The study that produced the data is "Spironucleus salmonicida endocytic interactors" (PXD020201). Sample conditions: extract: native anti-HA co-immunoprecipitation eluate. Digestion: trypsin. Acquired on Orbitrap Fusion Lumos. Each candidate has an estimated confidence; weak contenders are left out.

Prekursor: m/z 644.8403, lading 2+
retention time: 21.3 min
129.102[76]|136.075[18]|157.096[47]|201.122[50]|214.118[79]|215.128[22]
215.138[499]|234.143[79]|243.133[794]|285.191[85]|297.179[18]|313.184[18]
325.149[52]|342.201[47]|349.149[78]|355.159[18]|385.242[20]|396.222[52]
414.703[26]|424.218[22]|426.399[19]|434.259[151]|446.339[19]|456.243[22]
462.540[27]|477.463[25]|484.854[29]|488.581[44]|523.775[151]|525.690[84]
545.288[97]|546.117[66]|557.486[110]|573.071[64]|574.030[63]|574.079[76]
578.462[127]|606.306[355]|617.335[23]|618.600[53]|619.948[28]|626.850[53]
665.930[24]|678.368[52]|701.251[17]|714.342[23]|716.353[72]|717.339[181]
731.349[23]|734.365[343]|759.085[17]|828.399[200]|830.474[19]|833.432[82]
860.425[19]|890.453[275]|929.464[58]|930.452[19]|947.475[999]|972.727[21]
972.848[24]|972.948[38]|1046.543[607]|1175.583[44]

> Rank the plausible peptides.
LEVGGVQGDSLSK
Estimated confidence: almost certain

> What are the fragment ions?
y1-H2O 129.102
int. VG 157.096
int. SL 201.122
int. VGG 214.118
a2 215.138
y2 234.143
b2 243.133
int. VGGV 313.184
b3 342.201
y4 434.259
b5 456.243
y11(2+) 523.775
y6 606.306
y7-H2O 716.353
y7-NH3 717.339
y7 734.365
y8 833.432
y9 890.453
y10-H2O 929.464
y10-NH3 930.452
y10 947.475
y11 1046.543
y12 1175.583

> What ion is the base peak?
Identity of m/z 947.475: y10 - the last 10 residues (GGVQGDSLSK), charge 1+.

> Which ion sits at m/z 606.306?
The signal at m/z 606.306 is annotated y6: the last 6 residues (GDSLSK), charge 1+.

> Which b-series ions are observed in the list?
b2, b3 and b5.

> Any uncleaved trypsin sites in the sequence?
The peptide contains none.